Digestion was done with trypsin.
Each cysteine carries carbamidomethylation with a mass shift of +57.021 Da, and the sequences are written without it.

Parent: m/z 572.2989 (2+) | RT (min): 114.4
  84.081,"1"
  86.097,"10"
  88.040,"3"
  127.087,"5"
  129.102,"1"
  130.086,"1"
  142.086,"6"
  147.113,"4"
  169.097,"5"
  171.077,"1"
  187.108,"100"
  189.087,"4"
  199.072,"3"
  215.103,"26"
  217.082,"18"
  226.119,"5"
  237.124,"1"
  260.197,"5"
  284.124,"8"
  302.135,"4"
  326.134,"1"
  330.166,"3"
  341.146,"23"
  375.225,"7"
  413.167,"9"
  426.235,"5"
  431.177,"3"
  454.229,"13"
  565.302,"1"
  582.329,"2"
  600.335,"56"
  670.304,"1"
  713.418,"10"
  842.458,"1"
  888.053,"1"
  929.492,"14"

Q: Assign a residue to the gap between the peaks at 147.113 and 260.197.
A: The gap amounts to 113.084; the matching residue is leucine or isoleucine (L/I) at residue mass 113.084.

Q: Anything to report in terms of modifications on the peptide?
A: No.

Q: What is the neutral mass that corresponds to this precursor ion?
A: The value is 1142.583 Da, the product of (m/z − 1.00728) and 2.

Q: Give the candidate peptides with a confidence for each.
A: DVSEIPQDIK
How sure: near certain, 99%

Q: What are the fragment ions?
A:
- 84.08: imm K-NH3
- 86.10: imm L/I
- 88.04: a1
- 129.10: y1-H2O
- 130.09: y1-NH3
- 147.11: y1
- 187.11: a2
- 189.09: int(SE-CO)
- 199.07: int(SE-H2O)
- 215.10: b2
- 217.08: int(SE)
- 226.12: int(PQ)
- 260.20: y2
- 284.12: b3-H2O
- 302.14: b3
- 330.17: int(SEI)
- 341.15: int(PQD)
- 375.23: y3
- 413.17: b4-H2O
- 431.18: b4
- 454.23: int(IPQD)
- 582.33: y5-H2O
- 600.34: y5
- 713.42: y6
- 842.46: y7
- 929.49: y8

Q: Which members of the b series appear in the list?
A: b2, b3 and b4.